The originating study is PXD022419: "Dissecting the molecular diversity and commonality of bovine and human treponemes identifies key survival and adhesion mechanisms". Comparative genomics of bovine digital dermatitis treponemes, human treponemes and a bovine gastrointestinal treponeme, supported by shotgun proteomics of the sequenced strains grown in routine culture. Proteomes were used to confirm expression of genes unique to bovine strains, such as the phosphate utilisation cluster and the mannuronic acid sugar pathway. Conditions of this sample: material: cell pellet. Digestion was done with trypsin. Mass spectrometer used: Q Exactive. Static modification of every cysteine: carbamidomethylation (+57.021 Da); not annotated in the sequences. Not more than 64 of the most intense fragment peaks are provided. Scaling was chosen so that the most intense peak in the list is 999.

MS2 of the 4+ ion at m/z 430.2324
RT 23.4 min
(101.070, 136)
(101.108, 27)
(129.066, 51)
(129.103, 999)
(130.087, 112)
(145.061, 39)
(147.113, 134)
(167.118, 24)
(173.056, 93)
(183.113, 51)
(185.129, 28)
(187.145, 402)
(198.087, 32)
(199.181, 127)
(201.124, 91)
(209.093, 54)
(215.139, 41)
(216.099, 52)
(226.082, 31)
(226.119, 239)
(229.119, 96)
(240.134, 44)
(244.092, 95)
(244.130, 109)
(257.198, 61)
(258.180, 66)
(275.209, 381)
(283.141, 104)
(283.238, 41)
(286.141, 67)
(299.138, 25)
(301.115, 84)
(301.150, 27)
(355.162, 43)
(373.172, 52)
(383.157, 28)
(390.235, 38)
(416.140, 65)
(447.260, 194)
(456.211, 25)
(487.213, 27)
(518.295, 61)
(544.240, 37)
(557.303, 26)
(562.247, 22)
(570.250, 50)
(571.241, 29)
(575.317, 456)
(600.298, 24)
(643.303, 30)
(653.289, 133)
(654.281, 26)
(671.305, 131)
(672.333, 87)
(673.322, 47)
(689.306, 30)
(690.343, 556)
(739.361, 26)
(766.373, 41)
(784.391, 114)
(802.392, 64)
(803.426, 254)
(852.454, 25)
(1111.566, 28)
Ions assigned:
147.11	y1 +K
275.21	y2 +K
390.24	y3 +D
447.26	y4 +G
518.30	y5 +A
575.32	y6 +G
690.34	y7 +D
803.43	y8 +I
229.12	b2 +ID
600.30	b5 +KEN
802.39	b7 +TT
129.10	y1-H2O
130.09	y1-NH3
257.20	y2-H2O
258.18	y2-NH3
557.30	y6-H2O
672.33	y7-H2O
673.32	y7-NH3
784.39	b7-H2O
201.12	a2
101.07	int. GA-CO
129.07	int. GA
145.06	int. DG-CO
173.06	int. DG
187.15	int. TI-CO
198.09	int. NT-H2O
215.14	int. TI
216.10	int. NT
226.08	int. EN-H2O
244.09	int. EN
244.13	int. DK
286.14	int. IDG
301.12	int. DGAG
301.15	int. GDK
355.16	int. DKE-H2O
373.17	int. DKE
487.21	int. DKEN
101.11	imm. K
Possible identities:
  IDKENTTIIDGAGDKK, confident
Modified residues: none
Elemental formula: C72H124N20O28
Calculated monoisotopic mass: 1716.8894 Da
Matched intensity: 78%
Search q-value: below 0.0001
Protein: Chaperonin GroEL (groEL, A0AA87TFM2)
Observed mass: 1716.900 Da
Stretches of unproven order: I1-D2, K3-N5